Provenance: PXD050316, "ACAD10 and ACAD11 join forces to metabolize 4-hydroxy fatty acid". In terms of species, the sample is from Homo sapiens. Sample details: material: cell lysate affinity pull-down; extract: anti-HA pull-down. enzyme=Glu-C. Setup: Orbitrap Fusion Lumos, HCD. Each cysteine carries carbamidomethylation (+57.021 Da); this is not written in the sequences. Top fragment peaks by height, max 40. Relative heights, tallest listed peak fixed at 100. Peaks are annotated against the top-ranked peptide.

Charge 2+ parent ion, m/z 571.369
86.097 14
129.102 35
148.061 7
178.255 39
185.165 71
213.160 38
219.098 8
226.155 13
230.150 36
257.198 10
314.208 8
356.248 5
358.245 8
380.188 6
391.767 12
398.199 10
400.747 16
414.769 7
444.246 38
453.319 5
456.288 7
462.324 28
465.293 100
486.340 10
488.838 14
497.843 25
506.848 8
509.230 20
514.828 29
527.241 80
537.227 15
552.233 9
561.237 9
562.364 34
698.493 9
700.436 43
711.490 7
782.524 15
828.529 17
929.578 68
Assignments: immonium L/I at 86.097, y1 at 148.061, a2 at 185.165, b2 at 213.160, y2 at 219.098, int KP at 226.155, int TK at 230.150, int KK at 257.198, b3 at 314.208, int TKK at 358.245, y7^2 at 414.769, y4 at 444.246, b8-H2O^2 at 453.319, y8-H2O^2 at 456.288, b8^2 at 462.324, y8^2 at 465.293, int TKKK at 486.340, b9-H2O^2 at 488.838, b9^2 at 497.843, y9^2 at 514.828, precursor-H2O^2 at 562.364, b6 at 698.493, y6 at 700.436, y7 at 828.529, y8 at 929.578
Hits:
- LVTKKKPKAE - very high, 99%
Formula: C52H96N14O14 | Calculated mass: 1140.7230 Da | Matched intensity: 69% | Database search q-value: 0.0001 | From protein: pre-rRNA 2'-O-ribose RNA methyltransferase FTSJ3 (FTSJ3, Q8IY81)